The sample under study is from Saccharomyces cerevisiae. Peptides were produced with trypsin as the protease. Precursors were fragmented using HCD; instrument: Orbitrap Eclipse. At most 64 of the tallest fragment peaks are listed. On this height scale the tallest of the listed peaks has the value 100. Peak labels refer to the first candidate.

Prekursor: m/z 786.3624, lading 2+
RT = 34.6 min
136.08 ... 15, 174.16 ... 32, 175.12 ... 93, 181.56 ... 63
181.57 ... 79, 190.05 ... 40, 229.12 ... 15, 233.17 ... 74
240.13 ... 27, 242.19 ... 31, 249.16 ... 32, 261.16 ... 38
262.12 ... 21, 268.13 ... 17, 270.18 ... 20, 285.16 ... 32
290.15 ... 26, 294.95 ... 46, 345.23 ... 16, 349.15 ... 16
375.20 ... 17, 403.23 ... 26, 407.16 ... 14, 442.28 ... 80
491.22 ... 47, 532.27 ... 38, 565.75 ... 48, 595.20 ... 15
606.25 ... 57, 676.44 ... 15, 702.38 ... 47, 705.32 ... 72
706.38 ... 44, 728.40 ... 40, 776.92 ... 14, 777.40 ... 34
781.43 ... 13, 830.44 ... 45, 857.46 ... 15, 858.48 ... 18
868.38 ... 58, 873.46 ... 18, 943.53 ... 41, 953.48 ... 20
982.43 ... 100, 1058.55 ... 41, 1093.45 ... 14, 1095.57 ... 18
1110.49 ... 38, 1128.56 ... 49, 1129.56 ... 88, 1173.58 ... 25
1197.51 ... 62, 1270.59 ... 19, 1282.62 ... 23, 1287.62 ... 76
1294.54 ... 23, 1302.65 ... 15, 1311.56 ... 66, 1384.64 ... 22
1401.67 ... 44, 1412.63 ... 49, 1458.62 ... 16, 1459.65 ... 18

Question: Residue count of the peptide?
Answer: It contains 13 residues.

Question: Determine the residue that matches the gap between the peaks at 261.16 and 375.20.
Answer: The difference is 114.04, which corresponds to asparagine (N), residue mass 114.04.

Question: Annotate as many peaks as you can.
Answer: {"y1": 175.12, "y2": 290.15, "y4": 491.22, "y5": 606.25, "y6": 705.32, "y7": 868.38, "y8": 982.43, "y9": 1110.49, "y10": 1197.51, "y11": 1311.56, "y12": 1458.62, "b2": 261.16, "b3": 375.20, "y9-NH3": 1093.45, "y11-NH3": 1294.54, "a2": 233.17, "int(FNS)": 349.15, "immonium Y": 136.08}

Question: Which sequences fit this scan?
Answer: IFNSQNYVDSNDR
Posterior probability: 99%
Alternatives: none

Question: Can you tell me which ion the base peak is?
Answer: m/z 982.43 is due to y8, that is, the last 8 residues (NYVDSNDR), charge 1+.

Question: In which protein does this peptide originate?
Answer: SIT4-associating protein SAP185 (SAP185, P40856), residues 511 to 523.

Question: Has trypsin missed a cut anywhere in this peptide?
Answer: None present.